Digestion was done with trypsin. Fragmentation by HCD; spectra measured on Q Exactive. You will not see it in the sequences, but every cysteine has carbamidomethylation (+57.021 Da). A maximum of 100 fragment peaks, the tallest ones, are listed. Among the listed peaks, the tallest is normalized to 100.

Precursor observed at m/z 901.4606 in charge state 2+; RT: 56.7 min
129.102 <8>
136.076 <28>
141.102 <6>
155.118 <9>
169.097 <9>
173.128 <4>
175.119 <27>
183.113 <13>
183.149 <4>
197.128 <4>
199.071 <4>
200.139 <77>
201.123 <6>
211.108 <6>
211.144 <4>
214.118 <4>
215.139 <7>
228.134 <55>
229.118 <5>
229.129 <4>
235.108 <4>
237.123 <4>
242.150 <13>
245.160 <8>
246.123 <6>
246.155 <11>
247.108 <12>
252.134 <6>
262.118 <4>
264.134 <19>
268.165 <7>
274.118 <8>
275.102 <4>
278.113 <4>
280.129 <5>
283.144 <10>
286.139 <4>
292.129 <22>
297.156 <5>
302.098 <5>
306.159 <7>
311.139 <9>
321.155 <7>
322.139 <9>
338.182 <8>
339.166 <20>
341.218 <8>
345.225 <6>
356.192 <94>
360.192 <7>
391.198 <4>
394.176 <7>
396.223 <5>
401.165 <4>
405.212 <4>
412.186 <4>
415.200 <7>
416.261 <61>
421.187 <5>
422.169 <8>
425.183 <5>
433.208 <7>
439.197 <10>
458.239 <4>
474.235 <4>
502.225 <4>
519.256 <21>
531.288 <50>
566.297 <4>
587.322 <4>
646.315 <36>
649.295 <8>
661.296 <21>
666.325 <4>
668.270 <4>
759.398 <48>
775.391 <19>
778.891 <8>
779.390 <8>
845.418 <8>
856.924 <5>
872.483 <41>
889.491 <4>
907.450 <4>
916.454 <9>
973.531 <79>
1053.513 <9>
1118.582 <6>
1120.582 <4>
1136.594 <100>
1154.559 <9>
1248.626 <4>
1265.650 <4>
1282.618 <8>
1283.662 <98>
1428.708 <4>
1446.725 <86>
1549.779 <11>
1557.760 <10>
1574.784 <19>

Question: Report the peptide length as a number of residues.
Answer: It has 15 residues.

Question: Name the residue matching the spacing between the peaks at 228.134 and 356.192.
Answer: A gap of 128.058 fits glutamine (Q), residue mass 128.059.

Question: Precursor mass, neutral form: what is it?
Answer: First m/z − 1.00728, then × 2: 1800.907 Da.

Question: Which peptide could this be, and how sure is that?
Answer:
* NLQYFYTLIDDAVAR (prob. 99%)

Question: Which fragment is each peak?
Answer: 136.076 immonium Y, 175.119 y1, 197.128 int. TL-H2O, 200.139 a2, 201.123 int. ID-CO, 211.108 b2-NH3, 215.139 int. TL, 228.134 b2, 229.118 int. ID, 229.129 y2-NH3, 242.150 int. LQ, 246.155 y2, 264.134 int. QY-CO, 283.144 int. YF-CO, 286.139 int. DAV, 292.129 int. QY, 302.098 int. DDA, 311.139 int. YF, 338.182 b3-H2O, 339.166 b3-NH3, 345.225 y3, 356.192 b3, 394.176 int. FYT-H2O, 401.165 int. DDAV, 405.212 int. LQY, 412.186 int. FYT, 416.261 y4, 439.197 int. QYF, 502.225 b4-NH3, 519.256 b4, 531.288 y5, 646.315 y6, 649.295 b5-NH3, 666.325 b5, 759.398 y7, 778.891 y13-H2O++, 779.390 y13-H2O++ iso1, 872.483 y8, 973.531 y9, 1118.582 y10-H2O, 1136.594 y10, 1265.650 y11-H2O, 1283.662 y11, 1428.708 y12-H2O, 1446.725 y12, 1557.760 y13-NH3, 1574.784 y13

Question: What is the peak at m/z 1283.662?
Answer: The ion y11 accounts for m/z 1283.662: the last 11 residues (FYTLIDDAVAR), charge 1+.

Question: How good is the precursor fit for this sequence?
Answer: The calculated m/z comes out at 901.4596, for an error of +1.1 ppm.